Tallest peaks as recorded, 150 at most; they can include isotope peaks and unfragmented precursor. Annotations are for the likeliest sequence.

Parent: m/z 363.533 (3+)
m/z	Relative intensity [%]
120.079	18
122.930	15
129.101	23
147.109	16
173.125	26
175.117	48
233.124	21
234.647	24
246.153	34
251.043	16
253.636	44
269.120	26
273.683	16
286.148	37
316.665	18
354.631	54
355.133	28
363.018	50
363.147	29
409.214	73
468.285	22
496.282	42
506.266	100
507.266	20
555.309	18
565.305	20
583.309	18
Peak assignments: 175.117 (y1 +R), 246.153 (y2 +A), 409.214 (y3 +Y), 506.266 (y4 +P), 253.636 (y4 2+), 286.148 (b2 +ER), 496.282 (b4 +PL), 583.309 (b5 +S), 269.120 (b2-NH3), 565.305 (b5-H2O), 468.285 (a4), 507.266 (y4 isotope)
Proposed peptide: ERPLSPYAR - 0.99
Modified residues: none
Molecular formula: C48H77N15O14
Monoisotopic mass: 1087.5774 Da
Share of listed intensity explained: 56%
Measured neutral mass: 1087.577 Da
Order taken from the database: E1-R2, P3-L4

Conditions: The biological material was derived from Arabidopsis thaliana. The peptides come from proteins digested with trypsin. Instrument: Orbitrap Exploris 480; fragmentation: HCD.